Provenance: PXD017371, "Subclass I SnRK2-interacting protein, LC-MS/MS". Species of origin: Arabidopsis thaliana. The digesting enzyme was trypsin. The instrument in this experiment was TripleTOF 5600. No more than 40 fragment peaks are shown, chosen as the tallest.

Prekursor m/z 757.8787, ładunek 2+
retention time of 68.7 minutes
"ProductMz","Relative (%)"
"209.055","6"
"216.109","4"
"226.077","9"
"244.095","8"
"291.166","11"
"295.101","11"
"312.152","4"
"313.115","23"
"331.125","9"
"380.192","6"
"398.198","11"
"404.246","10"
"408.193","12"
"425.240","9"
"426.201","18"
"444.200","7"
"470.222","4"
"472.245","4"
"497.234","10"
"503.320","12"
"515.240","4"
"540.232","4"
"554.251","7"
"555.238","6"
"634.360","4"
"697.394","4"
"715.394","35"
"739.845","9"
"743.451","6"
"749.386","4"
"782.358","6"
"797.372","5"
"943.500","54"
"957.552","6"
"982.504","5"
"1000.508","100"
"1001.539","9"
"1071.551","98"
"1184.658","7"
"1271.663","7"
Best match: ENSIAGPMPDVLSGK
Probability correct: 0.99
Not ruled out: -
Modifications: none
Molecular formula: C64H107N17O23S
Theoretical neutral mass: 1513.7446 Da
Intensity explained: 79%
Observed mass: 1513.743 Da
Order taken from the database: E1-N2, P7-M8, P9-D10, S13-K15
Assignments:
* 291.166 = y3
* 404.246 = y4
* 503.320 = y5
* 715.394 = y7
* 943.500 = y9
* 472.245 = y9(2+)
* 1000.508 = y10
* 1071.551 = y11
* 1271.663 = y13
* 244.095 = b2
* 331.125 = b3
* 444.200 = b4
* 515.240 = b5
* 697.394 = y7-H2O
* 982.504 = y10-H2O
* 313.115 = b3-H2O
* 426.201 = b4-H2O
* 497.234 = b5-H2O
* 554.251 = b6-H2O
* 555.238 = b6-NH3
* 782.358 = b8-H2O
* 312.152 = int PDV
* 425.240 = int PDVL